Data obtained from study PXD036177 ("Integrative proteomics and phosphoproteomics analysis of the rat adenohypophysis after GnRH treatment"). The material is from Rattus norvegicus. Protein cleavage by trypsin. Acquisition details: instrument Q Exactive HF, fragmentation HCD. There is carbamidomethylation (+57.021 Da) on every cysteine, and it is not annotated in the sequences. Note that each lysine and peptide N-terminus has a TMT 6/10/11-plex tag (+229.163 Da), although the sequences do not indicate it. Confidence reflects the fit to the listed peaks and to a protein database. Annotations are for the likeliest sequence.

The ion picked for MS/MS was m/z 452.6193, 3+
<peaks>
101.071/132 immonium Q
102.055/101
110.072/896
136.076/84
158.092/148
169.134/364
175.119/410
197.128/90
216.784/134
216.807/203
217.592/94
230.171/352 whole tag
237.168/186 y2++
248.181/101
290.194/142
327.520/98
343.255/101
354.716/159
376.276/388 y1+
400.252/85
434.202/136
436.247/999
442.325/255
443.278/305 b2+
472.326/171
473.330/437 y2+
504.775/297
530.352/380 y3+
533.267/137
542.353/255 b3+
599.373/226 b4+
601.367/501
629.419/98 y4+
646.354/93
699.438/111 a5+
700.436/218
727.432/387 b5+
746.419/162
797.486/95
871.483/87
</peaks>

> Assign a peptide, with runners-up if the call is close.
* VNVGQVGPK [high]

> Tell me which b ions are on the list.
b2, b3, b4 and b5.

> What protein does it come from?
Thrombospondin type-1 domain-containing protein 7A (Thsd7a, F1MA97), residues 731 to 739.

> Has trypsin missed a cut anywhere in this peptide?
Count: 0.